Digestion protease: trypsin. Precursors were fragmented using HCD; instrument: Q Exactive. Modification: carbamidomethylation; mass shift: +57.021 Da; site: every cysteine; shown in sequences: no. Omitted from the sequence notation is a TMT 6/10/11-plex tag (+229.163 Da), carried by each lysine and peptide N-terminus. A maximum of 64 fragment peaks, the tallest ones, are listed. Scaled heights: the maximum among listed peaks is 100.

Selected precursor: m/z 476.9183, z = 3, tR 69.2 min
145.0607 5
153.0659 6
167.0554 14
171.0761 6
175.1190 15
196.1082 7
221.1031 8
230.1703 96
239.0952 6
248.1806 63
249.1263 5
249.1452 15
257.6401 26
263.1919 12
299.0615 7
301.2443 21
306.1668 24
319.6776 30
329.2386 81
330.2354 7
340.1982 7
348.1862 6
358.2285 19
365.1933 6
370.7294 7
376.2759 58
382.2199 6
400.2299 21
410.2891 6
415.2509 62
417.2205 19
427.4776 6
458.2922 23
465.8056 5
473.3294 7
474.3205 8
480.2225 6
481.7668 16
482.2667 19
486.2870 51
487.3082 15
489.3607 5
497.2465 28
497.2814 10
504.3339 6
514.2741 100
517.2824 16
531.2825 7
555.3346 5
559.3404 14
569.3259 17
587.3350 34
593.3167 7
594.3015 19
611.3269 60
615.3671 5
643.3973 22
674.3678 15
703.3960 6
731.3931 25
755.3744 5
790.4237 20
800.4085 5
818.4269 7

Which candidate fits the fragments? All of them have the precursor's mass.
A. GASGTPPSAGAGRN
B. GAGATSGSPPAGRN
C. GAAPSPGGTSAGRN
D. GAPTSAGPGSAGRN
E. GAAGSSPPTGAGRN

Result: B, GAGATSGSPPAGRN.

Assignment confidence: 99%
Annotated peaks: SG internal = 145.0607; whole tag = 230.1703; y5-NH3²⁺ = 249.1263; y5²⁺ = 257.6401; y6²⁺ = 306.1668; a2 = 330.2354; b2 = 358.2285; PAGR internal = 382.2199; b3 = 415.2509; y4 = 417.2205; a4 = 458.2922; b4 = 486.2870; y5-NH3 = 497.2465; y5 = 514.2741; a5 = 559.3404; b5-H2O = 569.3259; b5 = 587.3350; y6-NH3 = 594.3015; y6 = 611.3269; b6 = 674.3678; a7 = 703.3960; b7 = 731.3931; y8 = 755.3744; a8 = 790.4237; b8-H2O = 800.4085; b8 = 818.4269